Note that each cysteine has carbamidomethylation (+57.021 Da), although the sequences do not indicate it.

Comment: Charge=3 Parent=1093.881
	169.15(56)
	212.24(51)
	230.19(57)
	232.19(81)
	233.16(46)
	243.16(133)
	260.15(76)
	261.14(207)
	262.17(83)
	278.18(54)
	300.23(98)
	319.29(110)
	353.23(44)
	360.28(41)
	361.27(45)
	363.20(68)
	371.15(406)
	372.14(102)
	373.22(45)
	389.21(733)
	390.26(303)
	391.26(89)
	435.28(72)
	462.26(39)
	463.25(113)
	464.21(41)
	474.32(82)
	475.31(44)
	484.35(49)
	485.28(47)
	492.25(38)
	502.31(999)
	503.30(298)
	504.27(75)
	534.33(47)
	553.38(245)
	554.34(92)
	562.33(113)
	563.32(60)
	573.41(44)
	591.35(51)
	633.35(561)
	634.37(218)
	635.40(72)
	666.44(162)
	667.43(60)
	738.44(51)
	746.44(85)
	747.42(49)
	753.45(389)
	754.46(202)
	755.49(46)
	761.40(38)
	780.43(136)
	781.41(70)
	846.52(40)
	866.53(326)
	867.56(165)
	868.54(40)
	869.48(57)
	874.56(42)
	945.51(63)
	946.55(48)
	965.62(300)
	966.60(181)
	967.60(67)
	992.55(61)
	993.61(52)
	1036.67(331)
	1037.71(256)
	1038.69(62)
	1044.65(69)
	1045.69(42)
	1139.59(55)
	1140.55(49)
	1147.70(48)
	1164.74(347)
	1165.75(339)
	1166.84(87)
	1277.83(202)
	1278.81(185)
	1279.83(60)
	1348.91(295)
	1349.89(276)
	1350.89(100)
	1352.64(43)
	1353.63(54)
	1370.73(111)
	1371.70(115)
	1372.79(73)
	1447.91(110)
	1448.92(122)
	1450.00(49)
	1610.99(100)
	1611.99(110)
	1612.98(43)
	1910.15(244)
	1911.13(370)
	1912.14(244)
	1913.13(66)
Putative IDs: {"[+27.9949]-MTQIMFETFNVPAMYVAIQAVLSLYASGR": 0.90}
Modified residues: formylation on the N-terminus
Theoretical neutral mass: 3278.6178 Da
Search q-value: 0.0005
Order not shown by the fragments: M1-T2, E7-V11, P12-M14, G28-R29
Peak labels: y2 232.19; b2-H2O 243.16; b2 261.14; y3 319.29; a3 361.27; b3-H2O 371.15; b3-H2O iso1 372.14; b3 389.21; y4 390.26; y4 iso1 391.26; a4 474.32; b4-H2O 484.35; b4 502.31; b4 iso1 503.30; y5 553.38; y5 iso1 554.34; b5 633.35; b5 iso1 634.37; y6 666.44; y6 iso1 667.43; y7 753.45; y7 iso1 754.46; b6 780.43; b6 iso1 781.41; y8 866.53; y8 iso1 867.56; y9 965.62; b8-H2O 992.55; y10 1036.67; y10 iso1 1037.71; b9-H2O 1139.59; y11-NH3 1147.70; y11 1164.74; y12 1277.83; y12 iso1 1278.81; y13 1348.91; y13 iso1 1349.89; b11-H2O 1352.64; b11-NH3 1353.63; b11 1370.73; b11 iso1 1371.70; y14 1447.91; y14 iso1 1448.92; y15 1610.99; y15 iso1 1611.99; y18 1910.15

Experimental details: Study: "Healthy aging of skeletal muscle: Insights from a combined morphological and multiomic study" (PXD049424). Origin (species): Homo sapiens. Sample details: material: skeletal muscle biopsy; clinical group: healthy (no neuromuscular disorder); extract: whole tissue protein lysate, tryptic digest. Protease for the digest: trypsin. Instrument: Orbitrap Fusion Lumos, HCD. Expect fragment mass errors of up to 0.5 m/z.